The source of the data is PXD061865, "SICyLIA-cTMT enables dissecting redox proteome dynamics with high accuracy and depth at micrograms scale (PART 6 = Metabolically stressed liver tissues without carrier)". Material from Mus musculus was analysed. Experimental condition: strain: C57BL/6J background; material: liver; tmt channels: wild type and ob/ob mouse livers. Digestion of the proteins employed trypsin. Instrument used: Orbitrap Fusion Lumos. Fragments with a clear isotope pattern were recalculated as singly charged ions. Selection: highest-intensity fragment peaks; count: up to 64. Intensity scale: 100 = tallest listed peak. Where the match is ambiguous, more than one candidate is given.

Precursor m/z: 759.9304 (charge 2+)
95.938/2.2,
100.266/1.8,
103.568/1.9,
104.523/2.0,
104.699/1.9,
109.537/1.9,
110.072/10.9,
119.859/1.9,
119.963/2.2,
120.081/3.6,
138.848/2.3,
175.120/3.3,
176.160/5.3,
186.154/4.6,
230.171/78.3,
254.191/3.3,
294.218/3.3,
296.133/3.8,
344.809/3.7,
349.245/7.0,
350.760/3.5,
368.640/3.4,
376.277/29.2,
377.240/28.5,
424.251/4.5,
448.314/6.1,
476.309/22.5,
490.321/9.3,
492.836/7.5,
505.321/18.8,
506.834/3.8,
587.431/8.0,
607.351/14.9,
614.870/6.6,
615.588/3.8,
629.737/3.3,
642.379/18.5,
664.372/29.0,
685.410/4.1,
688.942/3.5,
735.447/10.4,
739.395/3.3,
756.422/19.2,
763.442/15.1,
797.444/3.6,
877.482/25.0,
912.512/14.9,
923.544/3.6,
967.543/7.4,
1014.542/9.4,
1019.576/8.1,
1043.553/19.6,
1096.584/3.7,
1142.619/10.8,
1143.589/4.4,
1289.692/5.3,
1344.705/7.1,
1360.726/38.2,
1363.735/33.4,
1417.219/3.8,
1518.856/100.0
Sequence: (tmt)-FVMGVNHEK(tmt)
Posterior probability: 99%
Elemental formula: C63[13C]8H113N15[15N]2O17S | Precursor error: +2.1 ppm | Bonds covered: 8 of 8 | Observed mass: 1517.846 Da | Specificity: one end was not made by the enzyme | Stretches of unproven order: none
Assigned peaks:
ion	m/z
y1	376.28
y2	505.32
y3	642.38
y4	756.42
y6	912.51
y7	1043.55
y8	1142.62
b1	377.24
b2	476.31
b3	607.35
b4	664.37
b5	763.44
b6	877.48
b7	1014.54
b8	1143.59
y4-NH3	739.40
a1	349.25
a2	448.31
a5	735.45
precursor	1518.86
immonium H	110.07
immonium F	120.08
whole tag	230.17